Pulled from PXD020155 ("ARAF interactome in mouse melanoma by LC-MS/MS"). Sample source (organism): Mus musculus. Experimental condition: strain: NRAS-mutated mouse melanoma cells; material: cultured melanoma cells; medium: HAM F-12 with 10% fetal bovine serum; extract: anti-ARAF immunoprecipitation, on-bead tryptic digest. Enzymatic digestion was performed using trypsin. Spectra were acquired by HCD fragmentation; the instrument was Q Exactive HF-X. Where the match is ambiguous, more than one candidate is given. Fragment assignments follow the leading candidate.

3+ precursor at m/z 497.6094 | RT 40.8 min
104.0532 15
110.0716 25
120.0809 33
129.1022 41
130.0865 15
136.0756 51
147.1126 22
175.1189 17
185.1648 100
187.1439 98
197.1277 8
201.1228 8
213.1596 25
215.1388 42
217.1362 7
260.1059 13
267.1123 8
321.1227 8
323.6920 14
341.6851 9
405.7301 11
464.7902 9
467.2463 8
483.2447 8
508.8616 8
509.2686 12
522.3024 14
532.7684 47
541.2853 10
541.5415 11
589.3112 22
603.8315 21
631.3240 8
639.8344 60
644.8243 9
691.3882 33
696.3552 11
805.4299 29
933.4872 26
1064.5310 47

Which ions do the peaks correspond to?
- imm(M), 104.0532
- y1-H2O+, 129.1022
- y1-NH3+, 130.0865
- imm(Y), 136.0756
- y1+, 147.1126
- a2+, 185.1648
- int. IT-CO, 187.1439
- int. IT-H2O, 197.1277
- b2+, 213.1596
- int. IT, 215.1388
- int. MQ, 260.1059
- y7++, 467.2463
- y8++, 532.7684
- y9++, 589.3112
- y10-NH3++, 631.3240
- y10++, 639.8344
- y5+, 691.3882
- y6+, 805.4299
- y7+, 933.4872
- y8+, 1064.5310

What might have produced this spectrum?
{"VITIMQNPRQYK": "near certain"}

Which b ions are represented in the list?
b2.